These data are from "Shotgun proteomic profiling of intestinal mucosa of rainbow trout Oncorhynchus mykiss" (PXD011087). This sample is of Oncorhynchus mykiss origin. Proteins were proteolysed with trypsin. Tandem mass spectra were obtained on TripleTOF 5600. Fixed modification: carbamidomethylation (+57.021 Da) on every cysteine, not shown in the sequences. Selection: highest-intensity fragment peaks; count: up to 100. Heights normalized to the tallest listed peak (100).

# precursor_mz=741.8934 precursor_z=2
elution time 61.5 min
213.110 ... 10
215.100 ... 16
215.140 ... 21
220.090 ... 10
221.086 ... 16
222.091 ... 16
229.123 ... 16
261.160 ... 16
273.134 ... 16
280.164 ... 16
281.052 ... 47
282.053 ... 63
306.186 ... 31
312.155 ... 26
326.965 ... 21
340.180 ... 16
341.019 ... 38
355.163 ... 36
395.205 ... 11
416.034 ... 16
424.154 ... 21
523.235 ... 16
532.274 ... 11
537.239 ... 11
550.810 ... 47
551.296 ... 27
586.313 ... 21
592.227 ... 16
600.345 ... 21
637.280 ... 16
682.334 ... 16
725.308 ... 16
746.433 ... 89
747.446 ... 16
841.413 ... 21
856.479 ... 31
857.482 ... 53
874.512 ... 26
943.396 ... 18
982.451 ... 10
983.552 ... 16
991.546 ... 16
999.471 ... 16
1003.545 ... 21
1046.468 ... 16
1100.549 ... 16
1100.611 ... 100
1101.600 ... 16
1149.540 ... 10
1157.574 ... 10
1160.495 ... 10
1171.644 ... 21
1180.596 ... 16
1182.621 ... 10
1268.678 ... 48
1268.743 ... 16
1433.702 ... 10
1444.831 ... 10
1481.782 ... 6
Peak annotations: 746.433 -> y6 | 874.512 -> y7 | 1003.545 -> y8 | 1100.611 -> y9 | 550.810 -> y9^2 | 1171.644 -> y10 | 586.313 -> y10^2 | 1268.678 -> y11 | 215.100 -> b2 | 312.155 -> b3 | 856.479 -> y7-H2O | 857.482 -> y7-NH3 | 355.163 -> int PEQ
Peptide: DVPAPEQPELFLK
Estimated probability: 0.99
Modified residues: none | Calculated monoisotopic mass: 1481.7766 Da | Share of listed intensity explained: 40% | Cleavages seen: 6 of 12 | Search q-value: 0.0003 | Order taken from the database: D1-V2, P8-K13